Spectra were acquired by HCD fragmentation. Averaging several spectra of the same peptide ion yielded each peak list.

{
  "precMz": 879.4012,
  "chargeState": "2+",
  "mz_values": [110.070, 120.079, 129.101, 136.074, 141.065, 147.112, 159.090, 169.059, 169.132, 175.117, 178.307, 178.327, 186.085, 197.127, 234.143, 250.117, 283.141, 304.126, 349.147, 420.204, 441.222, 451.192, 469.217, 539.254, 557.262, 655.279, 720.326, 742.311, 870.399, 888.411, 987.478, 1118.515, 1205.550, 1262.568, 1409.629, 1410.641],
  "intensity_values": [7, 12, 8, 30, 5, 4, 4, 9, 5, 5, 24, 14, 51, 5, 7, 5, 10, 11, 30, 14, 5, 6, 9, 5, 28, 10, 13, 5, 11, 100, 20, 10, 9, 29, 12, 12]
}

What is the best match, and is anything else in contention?
ANYFGSMVPAYHGESK
Probability correct: 0.99

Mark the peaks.
* 110.07 = imm H
* 120.08 = imm F
* 129.10 = y1-H2O
* 136.07 = imm Y
* 147.11 = y1
* 169.06 = b2-NH3
* 169.13 = internal-VP-CO
* 186.09 = b2
* 197.13 = internal-VP
* 234.14 = y2
* 349.15 = b3
* 420.20 = y4
* 469.22 = internal-PAYH
* 539.25 = y5-H2O
* 557.26 = y5
* 655.28 = internal-PAYHGE
* 720.33 = y6
* 888.41 = y8
* 987.48 = y9
* 1118.52 = y10
* 1205.55 = y11
* 1262.57 = y12
* 1409.63 = y13
* 1410.64 = y13 isotope

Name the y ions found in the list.
y1, y2, y4, y5, y6, y8, y9, y10, y11, y12 and y13.